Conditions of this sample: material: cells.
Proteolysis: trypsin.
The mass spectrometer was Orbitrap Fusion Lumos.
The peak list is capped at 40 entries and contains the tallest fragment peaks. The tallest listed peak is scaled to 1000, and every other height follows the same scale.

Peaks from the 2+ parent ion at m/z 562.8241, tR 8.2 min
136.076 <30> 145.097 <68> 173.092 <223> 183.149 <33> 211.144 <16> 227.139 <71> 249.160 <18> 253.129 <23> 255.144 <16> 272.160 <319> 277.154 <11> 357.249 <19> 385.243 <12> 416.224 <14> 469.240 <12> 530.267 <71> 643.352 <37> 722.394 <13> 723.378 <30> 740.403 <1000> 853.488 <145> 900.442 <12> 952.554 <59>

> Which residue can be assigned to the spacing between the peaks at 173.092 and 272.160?
Between the peaks lies a gap of 99.068, matching valine (V), for which the residue mass is 99.068.

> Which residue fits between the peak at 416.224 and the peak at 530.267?
The residue mass of asparagine (N) is 114.043, which matches the gap of 114.043.

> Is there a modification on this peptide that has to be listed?
No, nothing to report.

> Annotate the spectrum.
y4 = 416.224, y5 +N = 530.267, y6 +I = 643.352, y7 +P = 740.403, y9 +VI = 952.554, b2 +TA = 173.092, b3 +V = 272.160, b4 +I = 385.243, y2-NH3 = 255.144, y7-H2O = 722.394, y7-NH3 = 723.378, a2 = 145.097, a4 = 357.249, int IP-CO = 183.149, int IP = 211.144, int PINGS = 469.240

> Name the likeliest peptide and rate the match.
1. TAVIPINGSPR, probability 99%

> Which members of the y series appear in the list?
y4, y5, y6, y7 and y9.

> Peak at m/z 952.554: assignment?
Ion: y9. m/z: 952.554. Corresponds to the last 9 residues (VIPINGSPR), charge 1+.

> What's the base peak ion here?
Peak m/z 740.403 -> y7: the last 7 residues (PINGSPR), charge 1+.